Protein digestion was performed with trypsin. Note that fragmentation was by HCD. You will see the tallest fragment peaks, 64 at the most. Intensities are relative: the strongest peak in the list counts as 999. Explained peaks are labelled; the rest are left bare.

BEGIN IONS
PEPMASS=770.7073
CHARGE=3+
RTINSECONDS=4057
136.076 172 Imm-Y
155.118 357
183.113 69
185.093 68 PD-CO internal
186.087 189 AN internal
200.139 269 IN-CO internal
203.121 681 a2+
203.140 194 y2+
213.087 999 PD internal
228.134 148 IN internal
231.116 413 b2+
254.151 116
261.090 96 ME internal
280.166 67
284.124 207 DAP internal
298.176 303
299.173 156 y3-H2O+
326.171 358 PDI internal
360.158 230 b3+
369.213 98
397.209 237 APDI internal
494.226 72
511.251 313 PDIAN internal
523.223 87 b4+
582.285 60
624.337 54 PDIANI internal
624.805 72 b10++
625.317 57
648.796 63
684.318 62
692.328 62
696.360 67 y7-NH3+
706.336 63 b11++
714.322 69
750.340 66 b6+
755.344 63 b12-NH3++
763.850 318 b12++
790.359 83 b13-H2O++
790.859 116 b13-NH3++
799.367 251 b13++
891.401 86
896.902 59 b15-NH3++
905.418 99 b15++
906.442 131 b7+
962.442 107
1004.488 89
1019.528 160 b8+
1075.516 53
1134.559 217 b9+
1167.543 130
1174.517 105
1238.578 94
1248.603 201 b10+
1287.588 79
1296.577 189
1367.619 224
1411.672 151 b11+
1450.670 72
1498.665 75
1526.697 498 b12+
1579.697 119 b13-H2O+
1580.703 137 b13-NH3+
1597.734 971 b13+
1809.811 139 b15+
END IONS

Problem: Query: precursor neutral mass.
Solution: In daltons, 2309.100, from (m/z − 1.00728) × 3.

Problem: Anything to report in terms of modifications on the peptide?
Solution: The answer is no.

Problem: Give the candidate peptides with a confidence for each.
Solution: VMEYINRLDNYDAPDIANIA
Est. probability: 99%

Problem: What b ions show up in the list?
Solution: b2, b3, b4, b6, b7, b8, b9, b10, b11, b12, b13 and b15.

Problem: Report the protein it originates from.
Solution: Clathrin heavy chain 1 (CLTC, Q00610, Homo sapiens), residues 1040 to 1059 (other genes whose proteins hold it: 2).

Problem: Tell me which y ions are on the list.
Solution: y2.

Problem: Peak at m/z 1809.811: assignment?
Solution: The signal at m/z 1809.811 is annotated b15+: the first 15 residues (VMEYINRLDNYDAPD), charge 1+.